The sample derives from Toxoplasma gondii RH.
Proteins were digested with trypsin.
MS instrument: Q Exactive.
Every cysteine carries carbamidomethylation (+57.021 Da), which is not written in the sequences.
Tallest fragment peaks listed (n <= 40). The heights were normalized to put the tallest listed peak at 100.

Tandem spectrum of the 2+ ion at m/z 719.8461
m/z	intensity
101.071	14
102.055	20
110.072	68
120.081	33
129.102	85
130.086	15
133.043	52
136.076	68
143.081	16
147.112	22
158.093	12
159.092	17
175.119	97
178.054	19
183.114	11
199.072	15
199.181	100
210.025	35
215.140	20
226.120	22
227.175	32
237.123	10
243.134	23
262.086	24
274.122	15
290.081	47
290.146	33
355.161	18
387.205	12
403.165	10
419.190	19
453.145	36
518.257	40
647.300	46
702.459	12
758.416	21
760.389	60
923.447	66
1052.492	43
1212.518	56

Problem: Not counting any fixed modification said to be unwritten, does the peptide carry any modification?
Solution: None to report.

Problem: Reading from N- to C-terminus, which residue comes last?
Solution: Residue: arginine (R).

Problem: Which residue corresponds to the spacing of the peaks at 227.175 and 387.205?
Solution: They sit 160.030 apart, and that matches cysteine (C) with carbamidomethylation (residue mass 160.031).

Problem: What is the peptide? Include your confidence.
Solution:
1. ILCEYLEVEDR - 99%

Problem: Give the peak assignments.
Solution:
a2	199.181
y1	175.119
imm(Y)	136.076
y7	923.447
y6	760.389
y9	1212.518
imm(C(cam))	133.043
CE internal	290.081
y5	647.300
y8	1052.492
y4	518.257
CEY internal	453.145
y2	290.146
b2	227.175
CE-CO internal	262.086
LE internal	243.134
LE-CO internal	215.140
imm(E)	102.055
y3	419.190
LC internal	274.122
b3	387.205
y1-NH3	158.093
LCE internal	403.165

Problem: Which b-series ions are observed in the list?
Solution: b2 and b3.

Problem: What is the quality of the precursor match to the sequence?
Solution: With a calculated m/z of 719.8478, the error comes to -2.3 ppm.

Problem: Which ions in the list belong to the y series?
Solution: y1, y2, y3, y4, y5, y6, y7, y8 and y9.